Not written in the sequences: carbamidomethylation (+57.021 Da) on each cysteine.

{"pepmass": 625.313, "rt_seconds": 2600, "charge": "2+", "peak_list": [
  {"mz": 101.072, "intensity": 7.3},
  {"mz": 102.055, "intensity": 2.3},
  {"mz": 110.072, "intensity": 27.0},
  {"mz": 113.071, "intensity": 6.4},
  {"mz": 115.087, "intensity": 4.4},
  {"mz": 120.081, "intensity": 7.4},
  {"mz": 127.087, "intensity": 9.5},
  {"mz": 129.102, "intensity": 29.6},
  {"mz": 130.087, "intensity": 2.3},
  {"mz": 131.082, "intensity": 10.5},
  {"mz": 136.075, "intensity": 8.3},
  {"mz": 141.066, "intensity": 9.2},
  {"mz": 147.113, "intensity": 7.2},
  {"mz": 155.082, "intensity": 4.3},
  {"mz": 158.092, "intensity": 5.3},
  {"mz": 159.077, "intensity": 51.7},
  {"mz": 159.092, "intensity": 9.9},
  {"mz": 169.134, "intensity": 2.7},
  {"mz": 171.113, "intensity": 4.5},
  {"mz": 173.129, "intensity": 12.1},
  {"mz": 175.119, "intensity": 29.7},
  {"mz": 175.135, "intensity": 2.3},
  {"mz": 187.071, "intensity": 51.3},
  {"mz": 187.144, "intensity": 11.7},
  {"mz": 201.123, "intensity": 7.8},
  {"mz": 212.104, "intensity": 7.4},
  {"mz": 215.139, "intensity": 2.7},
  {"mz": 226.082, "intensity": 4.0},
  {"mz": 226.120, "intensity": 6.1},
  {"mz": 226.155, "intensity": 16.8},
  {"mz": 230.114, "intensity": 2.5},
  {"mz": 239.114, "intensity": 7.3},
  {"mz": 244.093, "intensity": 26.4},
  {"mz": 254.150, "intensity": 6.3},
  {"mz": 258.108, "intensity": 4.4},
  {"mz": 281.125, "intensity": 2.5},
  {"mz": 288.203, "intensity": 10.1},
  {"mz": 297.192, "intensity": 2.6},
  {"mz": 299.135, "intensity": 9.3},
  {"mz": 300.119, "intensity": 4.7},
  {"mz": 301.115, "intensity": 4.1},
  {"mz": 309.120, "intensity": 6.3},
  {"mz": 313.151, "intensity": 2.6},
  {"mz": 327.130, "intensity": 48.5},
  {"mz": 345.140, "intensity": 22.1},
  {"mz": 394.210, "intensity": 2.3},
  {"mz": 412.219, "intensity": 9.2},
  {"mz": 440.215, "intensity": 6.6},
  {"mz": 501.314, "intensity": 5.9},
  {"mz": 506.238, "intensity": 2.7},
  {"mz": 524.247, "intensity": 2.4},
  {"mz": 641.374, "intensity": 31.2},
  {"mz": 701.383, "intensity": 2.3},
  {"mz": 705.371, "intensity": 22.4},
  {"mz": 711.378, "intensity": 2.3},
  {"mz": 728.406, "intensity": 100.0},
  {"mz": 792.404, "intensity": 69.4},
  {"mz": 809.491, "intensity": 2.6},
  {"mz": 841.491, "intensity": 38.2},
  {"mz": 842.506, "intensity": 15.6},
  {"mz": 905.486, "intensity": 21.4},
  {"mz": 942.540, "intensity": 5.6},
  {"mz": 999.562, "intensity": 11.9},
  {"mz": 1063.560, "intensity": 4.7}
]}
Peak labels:
  158.092 y1-NH3
  159.077 a2
  173.129 int. IS-CO
  175.119 y1
  187.071 b2
  187.144 int. TI-CO
  201.123 int. IS
  212.104 int. AGT-H2O
  215.139 int. TI
  226.082 b3-H2O
  230.114 int. AGT
  244.093 b3
  288.203 y2
  327.130 b4-H2O
  345.140 b4
  440.215 b5-H2O
  501.314 y4
  641.374 y6-CH4SO
  705.371 y6
  728.406 y7-CH4SO
  792.404 y7
  841.491 y8-CH4SO
  905.486 y8
  942.540 y9-CH4SO
  999.562 y10-CH4SO
  1063.560 y10
Ranked matches:
1. DAGTISGM(ox)NVLR [secure]
Modified residues: oxidation on M8; Molecular formula: C50H88N16O19S; Calculated mass: 1248.6132 Da; Cleavages seen: 8 of 11; Protein's organism: Dreissena polymorpha; Measured neutral mass: 1248.611 Da; Order not shown by the fragments: D1-A2, G7-M8, N9-V10

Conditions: organism=Dreissena polymorpha. Peptides were generated by digestion with trypsin. Spectrometer: Q Exactive HF.